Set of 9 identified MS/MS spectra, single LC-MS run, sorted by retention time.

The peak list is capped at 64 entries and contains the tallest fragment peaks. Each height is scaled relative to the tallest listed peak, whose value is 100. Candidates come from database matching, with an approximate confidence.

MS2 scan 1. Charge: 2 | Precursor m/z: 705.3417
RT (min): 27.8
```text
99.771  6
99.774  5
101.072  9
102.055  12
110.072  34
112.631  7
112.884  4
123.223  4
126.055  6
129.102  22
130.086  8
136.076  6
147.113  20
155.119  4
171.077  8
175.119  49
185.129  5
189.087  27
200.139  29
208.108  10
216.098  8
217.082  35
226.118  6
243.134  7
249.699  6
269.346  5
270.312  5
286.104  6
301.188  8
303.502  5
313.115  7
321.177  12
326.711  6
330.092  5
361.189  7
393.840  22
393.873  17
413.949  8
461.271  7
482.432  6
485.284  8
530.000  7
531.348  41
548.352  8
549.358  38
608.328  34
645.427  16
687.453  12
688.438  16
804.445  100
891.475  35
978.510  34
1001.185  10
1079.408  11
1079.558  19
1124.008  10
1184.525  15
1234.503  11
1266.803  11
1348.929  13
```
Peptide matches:
1) SENTSSPVSSISSK, firm, 99%
Bonds covered: 8 of 13
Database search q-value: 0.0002
Fragment annotation: 804.445 = y8, 217.082 = b2, 891.475 = y9, 608.328 = y6, 978.510 = y10, 189.087 = a2, 129.102 = y1-H2O, 147.113 = y1, 1079.558 = y11, 321.177 = y3, 102.055 = E immonium, 130.086 = y1-NH3, 313.115 = b3-H2O

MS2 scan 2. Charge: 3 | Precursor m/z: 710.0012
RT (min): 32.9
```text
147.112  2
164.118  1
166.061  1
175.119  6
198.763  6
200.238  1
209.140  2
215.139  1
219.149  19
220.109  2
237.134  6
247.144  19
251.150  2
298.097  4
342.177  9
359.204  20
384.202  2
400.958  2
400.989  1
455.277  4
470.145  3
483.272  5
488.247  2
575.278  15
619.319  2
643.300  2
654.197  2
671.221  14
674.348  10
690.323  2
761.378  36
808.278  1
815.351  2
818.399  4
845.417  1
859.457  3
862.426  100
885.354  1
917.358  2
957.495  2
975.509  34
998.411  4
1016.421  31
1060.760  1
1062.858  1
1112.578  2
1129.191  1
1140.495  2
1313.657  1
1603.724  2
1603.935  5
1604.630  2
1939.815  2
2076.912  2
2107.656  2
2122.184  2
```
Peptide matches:
1) VFVHC(+57.02)GDSNHLTSVSEPSR, firm, 99%
Bonds covered: 13 of 18
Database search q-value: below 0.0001
Fragment annotation: 862.426 = y8, 761.378 = y7, 975.509 = y9, 1016.421 = b9, 359.204 = y3, 219.149 = a2, 247.144 = b2, 575.278 = y5, 674.348 = y6, 342.177 = y3-NH3, 237.134 = VH internal, 175.119 = y1, 483.272 = b4, 298.097 = HC(+57.02) internal, 455.277 = a4, 998.411 = b9-H2O, 470.145 = HC(+57.02)GD internal, 209.140 = VH-CO internal, 957.495 = y9-H2O, 815.351 = b7, 488.247 = y4, 643.300 = b5, 384.202 = FVH internal, 251.150 = HL internal, 1112.578 = y10, 215.139 = LT internal

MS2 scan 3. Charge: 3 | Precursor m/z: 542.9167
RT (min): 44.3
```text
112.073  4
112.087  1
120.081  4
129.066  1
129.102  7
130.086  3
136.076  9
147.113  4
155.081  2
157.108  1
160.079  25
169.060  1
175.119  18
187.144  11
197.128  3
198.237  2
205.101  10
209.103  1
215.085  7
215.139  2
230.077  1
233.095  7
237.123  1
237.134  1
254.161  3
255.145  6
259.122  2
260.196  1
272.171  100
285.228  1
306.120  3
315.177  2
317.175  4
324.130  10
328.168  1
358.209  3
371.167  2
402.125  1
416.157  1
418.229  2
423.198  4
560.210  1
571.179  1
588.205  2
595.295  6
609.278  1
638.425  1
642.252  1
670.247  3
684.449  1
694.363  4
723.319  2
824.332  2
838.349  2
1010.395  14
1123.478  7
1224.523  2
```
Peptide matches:
1) MTIGDDNWVHADPR, good, 90%
Bonds covered: 5 of 13
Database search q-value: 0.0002
Fragment annotation: 272.171 = y2, 175.119 = y1, 187.144 = TI-CO internal, 324.130 = HAD internal, 205.101 = a2, 233.095 = b2, 215.085 = b2-H2O, 595.295 = y5, 255.145 = y2-NH3, 423.198 = VHAD internal, 694.363 = y6, 254.161 = y2-H2O, 197.128 = TI-H2O internal, 215.139 = TI internal, 112.087 = R-NH3 immonium, 209.103 = HA internal, 402.125 = GDDN internal, 416.157 = DNW internal, 237.134 = VH internal, 328.168 = b3-H2O, 230.077 = DN internal, 157.108 = y1-H2O

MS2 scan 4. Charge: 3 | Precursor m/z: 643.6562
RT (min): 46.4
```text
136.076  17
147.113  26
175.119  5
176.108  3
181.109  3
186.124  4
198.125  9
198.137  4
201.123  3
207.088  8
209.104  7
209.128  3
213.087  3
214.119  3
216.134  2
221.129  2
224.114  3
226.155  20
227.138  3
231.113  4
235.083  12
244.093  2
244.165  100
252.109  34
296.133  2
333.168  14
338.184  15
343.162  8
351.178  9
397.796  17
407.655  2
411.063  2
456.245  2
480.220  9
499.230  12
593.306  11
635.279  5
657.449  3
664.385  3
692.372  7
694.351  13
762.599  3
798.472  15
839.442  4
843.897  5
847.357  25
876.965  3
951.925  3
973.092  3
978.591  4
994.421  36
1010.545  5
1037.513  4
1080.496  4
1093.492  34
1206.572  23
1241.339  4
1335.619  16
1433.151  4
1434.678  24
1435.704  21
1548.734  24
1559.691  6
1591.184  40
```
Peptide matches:
1) HNVELVFPDRFESDPK, firm, 99%
Bonds covered: 8 of 15
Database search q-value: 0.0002
Fragment annotation: 244.165 = y2, 252.109 = b2, 147.113 = y1, 226.155 = y2-H2O, 333.168 = b3-H2O, 235.083 = b2-NH3, 593.306 = b5, 351.178 = b3, 480.220 = b4, 343.162 = NVE internal, 692.372 = b6, 839.442 = b7, 224.114 = a2, 227.138 = y2-NH3, 456.245 = NVEL internal

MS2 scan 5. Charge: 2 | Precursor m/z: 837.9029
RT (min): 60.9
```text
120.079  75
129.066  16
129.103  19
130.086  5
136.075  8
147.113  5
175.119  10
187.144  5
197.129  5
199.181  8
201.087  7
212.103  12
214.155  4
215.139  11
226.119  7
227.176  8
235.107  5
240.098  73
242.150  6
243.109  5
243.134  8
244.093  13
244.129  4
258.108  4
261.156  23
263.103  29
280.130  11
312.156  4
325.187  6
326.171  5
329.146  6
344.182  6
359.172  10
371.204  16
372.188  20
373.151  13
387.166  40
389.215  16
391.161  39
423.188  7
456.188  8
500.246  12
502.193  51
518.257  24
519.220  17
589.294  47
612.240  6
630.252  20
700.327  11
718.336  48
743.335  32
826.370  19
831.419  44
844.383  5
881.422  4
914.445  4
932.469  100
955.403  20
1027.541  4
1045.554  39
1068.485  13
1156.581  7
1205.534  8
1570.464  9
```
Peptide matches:
1) (-17.03)-QQFDQLTLEAEQNK, firm, 99%
Bonds covered: 12 of 13
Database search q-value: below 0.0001
Fragment annotation: 932.469 = y8, 120.079 = F immonium, 240.098 = b2, 502.193 = b4, 718.336 = y6, 589.294 = y5, 831.419 = y7, 387.166 = b3, 1045.554 = y9, 391.161 = QFD internal, 743.335 = b6, 263.103 = FD internal, 518.257 = y4, 261.156 = y2, 630.252 = b5, 372.188 = y3-NH3, 129.103 = y1-H2O, 826.370 = b7-H2O, 519.220 = QFDQ internal, 389.215 = y3, 371.204 = y3-H2O, 244.093 = DQ internal, 500.246 = y4-H2O, 212.103 = a2, 700.327 = y6-H2O, 215.139 = LT internal, 359.172 = a3, 243.134 = LE internal, 201.087 = EA internal, 1156.581 = y10-NH3, 329.146 = AEQ internal, 242.150 = QL internal, 344.182 = TLE internal, 612.240 = b5-H2O, 235.107 = FD-CO internal, 130.086 = y1-NH3, 187.144 = LT-CO internal, 326.171 = TLE-H2O internal, 844.383 = b7, 243.109 = QN internal, 197.129 = LT-H2O internal, 147.113 = y1, 258.108 = EQ internal, 1027.541 = y9-H2O, 214.155 = QL-CO internal, 244.129 = y2-NH3

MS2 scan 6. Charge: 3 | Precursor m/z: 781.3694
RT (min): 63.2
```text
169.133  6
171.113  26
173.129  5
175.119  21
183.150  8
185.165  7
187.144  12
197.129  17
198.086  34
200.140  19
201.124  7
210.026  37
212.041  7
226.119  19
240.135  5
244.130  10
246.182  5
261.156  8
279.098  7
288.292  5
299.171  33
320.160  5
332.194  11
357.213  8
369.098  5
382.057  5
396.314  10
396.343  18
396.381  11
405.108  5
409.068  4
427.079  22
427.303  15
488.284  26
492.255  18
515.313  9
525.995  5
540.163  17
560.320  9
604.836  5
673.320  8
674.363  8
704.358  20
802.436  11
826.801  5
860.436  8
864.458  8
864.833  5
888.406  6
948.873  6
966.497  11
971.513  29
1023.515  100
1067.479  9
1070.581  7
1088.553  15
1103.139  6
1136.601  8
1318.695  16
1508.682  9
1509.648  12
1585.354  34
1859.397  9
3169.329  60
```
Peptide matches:
1) AKYDIDKMC(+57.02)EDLWNWQVK, good, 90%
Bonds covered: 7 of 17
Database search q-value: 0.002
Fragment annotation: 200.140 = b2, 1088.553 = y8, 560.320 = y4, 1508.682 = y11, 674.363 = y5, 357.213 = y3-NH3, 860.436 = y6, 246.182 = y2
Further peaks fit a co-eluting peptide: GIQISGSPFHFTVGPITDGVANK (3+, m/z 781.41): 171.113 = b2, 261.156 = y2, 299.171 = b3, 332.194 = y3, 488.284 = y5, 704.358 = y7, 971.513 = y10, 1070.581 = y11, 1318.695 = y13

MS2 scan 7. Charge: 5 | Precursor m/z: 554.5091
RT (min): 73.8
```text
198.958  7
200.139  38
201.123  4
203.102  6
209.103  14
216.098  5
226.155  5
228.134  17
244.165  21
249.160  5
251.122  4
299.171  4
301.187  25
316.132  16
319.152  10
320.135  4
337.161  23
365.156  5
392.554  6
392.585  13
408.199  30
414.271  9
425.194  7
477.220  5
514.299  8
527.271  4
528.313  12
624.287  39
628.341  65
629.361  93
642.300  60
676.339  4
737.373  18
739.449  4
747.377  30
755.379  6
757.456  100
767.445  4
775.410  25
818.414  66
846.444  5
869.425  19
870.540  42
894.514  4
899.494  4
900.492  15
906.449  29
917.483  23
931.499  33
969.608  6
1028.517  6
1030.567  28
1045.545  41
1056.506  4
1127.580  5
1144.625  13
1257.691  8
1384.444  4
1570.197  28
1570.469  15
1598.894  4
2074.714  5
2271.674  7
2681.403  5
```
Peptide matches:
1) AQHAFSINLAAARGLYDVLKTNLGPK, firm, 98%
Bonds covered: 14 of 25
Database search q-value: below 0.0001
Fragment annotation: 757.456 = y7, 629.361 = y6, 642.300 = b6, 870.540 = y8, 624.287 = b6-H2O, 200.139 = IN-CO internal, 408.199 = b4, 301.187 = y3, 337.161 = b3, 244.165 = y2, 869.425 = b8, 737.373 = b7-H2O, 228.134 = IN internal, 209.103 = HA internal, 528.313 = y5, 319.152 = b3-H2O, 414.271 = y4, 755.379 = b7, 969.608 = y9, 226.155 = y2-H2O, 216.098 = TN internal, 527.271 = b10 2+, 201.123 = SI internal, 739.449 = y7-H2O, 299.171 = NLA internal, 320.135 = b3-NH3

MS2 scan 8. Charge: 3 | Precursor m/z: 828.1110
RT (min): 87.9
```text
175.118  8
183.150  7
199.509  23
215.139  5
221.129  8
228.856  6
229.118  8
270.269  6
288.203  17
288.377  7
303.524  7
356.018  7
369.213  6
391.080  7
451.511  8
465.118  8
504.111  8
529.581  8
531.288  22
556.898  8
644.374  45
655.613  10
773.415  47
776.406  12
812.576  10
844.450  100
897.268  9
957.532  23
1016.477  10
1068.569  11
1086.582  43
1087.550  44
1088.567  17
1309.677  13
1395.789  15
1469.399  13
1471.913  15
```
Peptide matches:
1) TFGNPASIIDAPLVEIAEINEIR, good, 90%
Bonds covered: 9 of 22
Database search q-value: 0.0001
Fragment annotation: 844.450 = y7, 773.415 = y6, 644.374 = y5, 1087.550 = b11, 1086.582 = y9, 957.532 = y8, 531.288 = y4, 288.203 = y2, 1395.789 = y12, 1068.569 = y9-H2O, 229.118 = ID internal, 175.118 = y1, 221.129 = a2, 369.213 = PASI internal

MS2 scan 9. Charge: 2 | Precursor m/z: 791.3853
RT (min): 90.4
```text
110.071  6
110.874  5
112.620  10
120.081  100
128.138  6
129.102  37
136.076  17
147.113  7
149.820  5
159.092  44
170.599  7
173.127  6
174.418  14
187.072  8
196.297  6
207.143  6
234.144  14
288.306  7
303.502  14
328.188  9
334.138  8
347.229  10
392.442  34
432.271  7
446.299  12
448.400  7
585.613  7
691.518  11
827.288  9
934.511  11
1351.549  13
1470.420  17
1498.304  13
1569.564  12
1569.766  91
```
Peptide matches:
1) DAFWEC(+57.02)VIDVISK, firm, 99%
Bonds covered: 6 of 12
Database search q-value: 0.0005
Fragment annotation: 120.081 = F immonium, 159.092 = W immonium, 129.102 = y1-H2O, 234.144 = y2, 446.299 = y4, 347.229 = y3, 328.188 = VID internal, 187.072 = b2, 334.138 = b3, 147.113 = y1

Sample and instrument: Source species: Schistosoma mansoni. Enzymatic digestion was performed using trypsin.